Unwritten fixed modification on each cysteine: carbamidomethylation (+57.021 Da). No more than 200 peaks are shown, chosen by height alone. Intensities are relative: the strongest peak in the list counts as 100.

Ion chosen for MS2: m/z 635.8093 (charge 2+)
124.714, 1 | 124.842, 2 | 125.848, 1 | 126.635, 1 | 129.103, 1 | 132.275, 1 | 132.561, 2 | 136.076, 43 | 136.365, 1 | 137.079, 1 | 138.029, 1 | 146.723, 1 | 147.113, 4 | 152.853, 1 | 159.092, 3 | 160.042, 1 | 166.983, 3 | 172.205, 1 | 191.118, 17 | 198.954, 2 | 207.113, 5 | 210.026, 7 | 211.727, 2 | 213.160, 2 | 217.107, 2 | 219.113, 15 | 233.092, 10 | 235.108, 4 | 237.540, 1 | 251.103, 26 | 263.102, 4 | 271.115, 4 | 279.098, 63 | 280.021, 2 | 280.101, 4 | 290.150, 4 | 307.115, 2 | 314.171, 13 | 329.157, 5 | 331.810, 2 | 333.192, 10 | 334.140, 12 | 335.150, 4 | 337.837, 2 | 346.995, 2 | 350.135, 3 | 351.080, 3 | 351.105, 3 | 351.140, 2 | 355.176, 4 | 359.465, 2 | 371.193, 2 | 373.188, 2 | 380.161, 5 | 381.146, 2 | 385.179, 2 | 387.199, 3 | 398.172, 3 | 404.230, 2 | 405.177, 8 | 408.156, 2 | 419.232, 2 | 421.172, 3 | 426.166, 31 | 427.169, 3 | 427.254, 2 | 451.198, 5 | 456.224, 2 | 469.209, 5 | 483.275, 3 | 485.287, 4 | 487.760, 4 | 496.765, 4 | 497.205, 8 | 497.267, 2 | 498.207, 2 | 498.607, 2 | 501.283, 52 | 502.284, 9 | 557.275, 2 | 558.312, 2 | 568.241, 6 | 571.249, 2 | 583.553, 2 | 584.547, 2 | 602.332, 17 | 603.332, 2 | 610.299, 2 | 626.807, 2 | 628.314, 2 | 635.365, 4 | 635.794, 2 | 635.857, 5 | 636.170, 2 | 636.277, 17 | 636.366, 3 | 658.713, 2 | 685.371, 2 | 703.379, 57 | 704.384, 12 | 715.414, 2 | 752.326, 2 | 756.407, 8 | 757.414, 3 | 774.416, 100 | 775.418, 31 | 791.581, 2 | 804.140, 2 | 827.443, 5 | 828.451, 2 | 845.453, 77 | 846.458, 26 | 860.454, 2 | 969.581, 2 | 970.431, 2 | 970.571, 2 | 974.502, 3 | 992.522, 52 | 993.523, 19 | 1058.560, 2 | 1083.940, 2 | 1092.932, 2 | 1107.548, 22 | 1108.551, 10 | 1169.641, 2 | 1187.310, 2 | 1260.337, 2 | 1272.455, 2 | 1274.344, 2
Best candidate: YDFAATTPAWK
Certainty: 0.99
Molecular formula: C61H83N13O17
Calculated monoisotopic mass: 1269.6030 Da
Intensity explained: 80%
Source protein: Conserved domain protein (cbdbA1368, A0A916NZY3)
Neutral mass: 1269.604 Da
Residues whose order the peaks leave open: none
Peaks accounted for:
147.11  y1
333.19  y2
404.23  y3
501.28  y4
602.33  y5
703.38  y6
774.42  y7
845.45  y8
992.52  y9
496.77  y9++
1107.55  y10
279.10  b2
426.17  b3
497.21  b4
568.24  b5
129.10  y1-H2O
387.20  y3-NH3
483.28  y4-H2O
685.37  y6-H2O
756.41  y7-H2O
827.44  y8-H2O
487.76  y9-H2O++
408.16  b3-H2O
752.33  b7-H2O
251.10  a2
398.17  a3
469.21  a4
626.81  prec-H2O++
191.12  internal-FA-CO
219.11  internal-FA
235.11  internal-DF-CO
263.10  internal-DF
290.15  internal-FAA
334.14  internal-DFA
355.18  internal-PAW
371.19  internal-ATTP
405.18  internal-DFAA
456.22  internal-TPAW
136.08  Imm-Y
159.09  Imm-W
137.08  Imm-Y isotope
280.10  b2 isotope
427.17  b3 isotope
497.27  y9++ isotope
498.21  b4 isotope
502.28  y4 isotope
603.33  y5 isotope
704.38  y6 isotope
757.41  y7-H2O isotope
775.42  y7 isotope
828.45  y8-H2O isotope
846.46  y8 isotope
993.52  y9 isotope
1108.55  y10 isotope

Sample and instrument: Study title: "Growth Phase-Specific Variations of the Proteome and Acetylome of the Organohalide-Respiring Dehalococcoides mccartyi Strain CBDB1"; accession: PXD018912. The biological material was derived from Dehalococcoides mccartyi CBDB1. Recorded for this sample: strain: CBDB1; material: cells; medium: carbonate-buffered synthetic medium with acetate, hydrogen and 1,2,3-trichlorobenzene. The peptides result from digestion with trypsin.